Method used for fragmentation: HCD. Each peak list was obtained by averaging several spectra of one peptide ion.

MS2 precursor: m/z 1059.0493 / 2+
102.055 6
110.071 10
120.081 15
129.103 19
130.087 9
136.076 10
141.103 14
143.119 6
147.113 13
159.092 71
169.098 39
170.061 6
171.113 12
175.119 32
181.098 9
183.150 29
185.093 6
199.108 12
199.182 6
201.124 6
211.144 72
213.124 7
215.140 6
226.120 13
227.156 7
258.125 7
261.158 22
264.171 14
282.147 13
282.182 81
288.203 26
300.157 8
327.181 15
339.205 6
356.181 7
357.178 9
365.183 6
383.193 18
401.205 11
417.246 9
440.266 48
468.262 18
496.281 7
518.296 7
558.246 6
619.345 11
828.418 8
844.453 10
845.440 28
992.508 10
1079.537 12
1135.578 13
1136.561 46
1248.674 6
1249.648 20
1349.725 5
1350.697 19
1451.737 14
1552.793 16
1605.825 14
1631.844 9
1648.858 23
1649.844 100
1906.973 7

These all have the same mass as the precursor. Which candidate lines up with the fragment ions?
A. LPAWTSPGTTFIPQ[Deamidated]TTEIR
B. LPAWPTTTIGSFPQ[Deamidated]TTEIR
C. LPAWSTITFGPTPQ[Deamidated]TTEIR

B, peptide LPAWPTTTIGSFPQ[Deamidated]TTEIR. How many b and y ions does each candidate match? 11 for A, 18 for B and 11 for C.

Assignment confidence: 99%
Fragment ions: 102.055 imm E | 120.081 imm F | 141.103 internal-PA-CO | 143.119 internal-IG-CO | 159.092 imm W | 169.098 internal-PA | 171.113 internal-IG | 175.119 y1 | 181.098 internal-PT-H2O | 183.150 a2 | 199.108 internal-PT | 211.144 b2 | 215.140 internal-TI | 258.125 internal-AW | 264.171 b3-H2O | 282.147 internal-PTT-H2O | 282.182 b3 | 288.203 y2 | 300.157 internal-PTT | 401.205 internal-PTTT | 417.246 y3 | 440.266 a4 | 468.262 b4 | 518.296 y4 | 558.246 internal-PQ[Deamidated]TTE | 619.345 y5 | 828.418 y7-NH3 | 845.440 y7 | 992.508 y8 | 1079.537 y9 | 1136.561 y10 | 1249.648 y11 | 1350.697 y12 | 1451.737 y13 | 1552.793 y14 | 1631.844 y15-H2O | 1649.844 y15 | 1906.973 y17